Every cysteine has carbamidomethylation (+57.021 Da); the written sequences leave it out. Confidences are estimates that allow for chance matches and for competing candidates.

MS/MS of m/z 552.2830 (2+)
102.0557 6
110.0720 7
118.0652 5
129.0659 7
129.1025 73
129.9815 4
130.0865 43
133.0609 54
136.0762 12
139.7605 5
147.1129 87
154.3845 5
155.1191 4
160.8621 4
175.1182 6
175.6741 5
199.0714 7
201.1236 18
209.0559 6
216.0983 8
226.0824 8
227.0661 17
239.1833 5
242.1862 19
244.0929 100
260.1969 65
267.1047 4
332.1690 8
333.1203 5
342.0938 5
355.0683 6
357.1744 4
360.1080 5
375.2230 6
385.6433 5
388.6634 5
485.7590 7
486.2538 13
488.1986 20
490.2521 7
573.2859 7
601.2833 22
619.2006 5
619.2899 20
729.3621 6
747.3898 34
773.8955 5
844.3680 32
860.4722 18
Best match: DQIKEDDIK [99%]
Bond coverage: 7 of 8
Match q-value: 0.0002
Neutral mass: 1102.551 Da
Order not shown by the fragments: D1-Q2
What each peak is: b2 244.09 | y1 147.11 | y1-18 129.10 | y2 260.20 | y1-17 130.09 | y6 747.39 | b7 844.37 | y5-18 601.28 | y5 619.29 | int. KEDD 488.20 | y2-18 242.19 | y7 860.47 | b2-17 227.07 | y8-17^2 486.25 | b2-18 226.08 | a2 216.10 | y8-18^2 485.76 | y4 490.25 | y3 375.22 | E immonium 102.06 | b3 357.17

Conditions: Enzyme used for proteolysis: trypsin. Recorded with HCD fragmentation (instrument: Q Exactive HF).